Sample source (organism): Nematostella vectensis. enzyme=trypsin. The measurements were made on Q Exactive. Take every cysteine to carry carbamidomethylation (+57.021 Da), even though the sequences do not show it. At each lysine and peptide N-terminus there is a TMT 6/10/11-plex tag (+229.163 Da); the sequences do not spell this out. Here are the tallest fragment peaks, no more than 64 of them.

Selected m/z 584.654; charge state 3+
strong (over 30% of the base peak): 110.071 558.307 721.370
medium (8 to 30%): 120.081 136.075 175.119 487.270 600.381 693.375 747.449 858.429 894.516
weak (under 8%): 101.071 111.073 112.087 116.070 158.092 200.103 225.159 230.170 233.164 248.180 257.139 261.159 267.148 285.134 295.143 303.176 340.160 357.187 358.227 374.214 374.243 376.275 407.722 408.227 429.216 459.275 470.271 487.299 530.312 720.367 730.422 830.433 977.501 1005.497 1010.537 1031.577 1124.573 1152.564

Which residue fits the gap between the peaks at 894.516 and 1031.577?
Delta = 137.061; match: histidine (H) (residue mass 137.059).

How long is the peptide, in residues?
13 amino acid residues.

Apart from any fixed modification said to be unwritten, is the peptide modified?
None.

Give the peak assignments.
101.071 → immonium Q
110.071 → immonium H
111.073 → immonium H iso1
112.087 → immonium R-NH3
120.081 → immonium F
136.075 → immonium Y
158.092 → y1-NH3
175.119 → y1
200.103 → int AQ
230.170 → cleaved tag
233.164 → int FL-CO
257.139 → int HF-CO
261.159 → int FL
267.148 → int FF-CO
285.134 → int HF
295.143 → int FF
303.176 → y2
357.187 → y3-NH3
358.227 → b2
374.214 → y3
374.243 → int FLL
408.227 → int FFL
459.275 → a3
470.271 → y4-NH3
487.270 → b3
487.299 → y4
530.312 → a4
558.307 → b4
600.381 → y5
693.375 → a5
721.370 → b5
730.422 → y6-NH3
747.449 → y6
830.433 → a6
858.429 → b6
894.516 → y7
977.501 → a7
1005.497 → b7
1031.577 → y8
1124.573 → a8
1152.564 → b8

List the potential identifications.
GAEAYHFFLLAQR (99%)

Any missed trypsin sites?
None were missed.

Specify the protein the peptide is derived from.
IFT121-like TPR repeats domain-containing protein (NEMVEDRAFT_v1g220610, A7T0U7), residues 228 to 240 (not unique: other genes encoding it, 1).

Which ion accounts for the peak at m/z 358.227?
The peak at m/z 358.227 belongs to b2, i.e. the first 2 residues (GA), charge 1+.

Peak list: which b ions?
b2, b3, b4, b5, b6, b7 and b8.